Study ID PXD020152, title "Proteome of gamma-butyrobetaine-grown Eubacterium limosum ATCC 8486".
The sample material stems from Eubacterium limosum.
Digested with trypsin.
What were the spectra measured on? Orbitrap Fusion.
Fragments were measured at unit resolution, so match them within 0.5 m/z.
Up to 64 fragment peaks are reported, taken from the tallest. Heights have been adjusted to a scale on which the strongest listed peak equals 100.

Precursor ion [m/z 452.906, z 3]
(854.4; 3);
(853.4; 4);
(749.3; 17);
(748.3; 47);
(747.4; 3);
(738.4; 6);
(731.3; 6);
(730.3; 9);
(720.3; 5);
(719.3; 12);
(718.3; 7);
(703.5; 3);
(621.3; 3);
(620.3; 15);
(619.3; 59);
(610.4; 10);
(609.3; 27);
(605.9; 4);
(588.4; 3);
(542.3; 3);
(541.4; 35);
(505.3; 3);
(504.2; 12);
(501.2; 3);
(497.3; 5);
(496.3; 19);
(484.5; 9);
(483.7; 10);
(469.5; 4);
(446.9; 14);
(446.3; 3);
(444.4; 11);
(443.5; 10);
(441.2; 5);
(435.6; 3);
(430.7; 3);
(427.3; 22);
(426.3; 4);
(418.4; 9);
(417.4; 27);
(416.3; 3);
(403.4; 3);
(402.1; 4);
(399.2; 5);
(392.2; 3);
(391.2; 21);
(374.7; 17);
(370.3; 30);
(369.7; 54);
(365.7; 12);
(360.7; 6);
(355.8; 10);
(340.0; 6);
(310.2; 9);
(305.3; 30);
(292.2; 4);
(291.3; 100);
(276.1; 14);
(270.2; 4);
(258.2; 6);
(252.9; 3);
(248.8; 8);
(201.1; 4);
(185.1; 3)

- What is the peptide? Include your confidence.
  LREPLEDIDEK (99%)

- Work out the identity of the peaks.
  y2-H2O+ at 258.2; b2+ at 270.2; y2+ at 276.1; b5++ at 305.3; y5++ at 310.2; y6-H2O++ at 365.7; b6++ at 369.7; y6++ at 374.7; y3+ at 391.2; y3+ isotope at 392.2; b3+ at 399.2; b7++ at 427.3; p-H2O+++ at 446.9; b8++ at 483.7; b4+ at 496.3; b4+ isotope at 497.3; y4+ at 504.2; y4+ isotope at 505.3; b9++ at 541.4; b10++ at 605.9; b5+ at 609.3; b5+ isotope at 610.4; y5+ at 619.3; y5+ isotope at 620.3; y6-H2O+ at 730.3; b6+ at 738.4; y6+ at 748.3; y6+ isotope at 749.3; b7+ at 853.4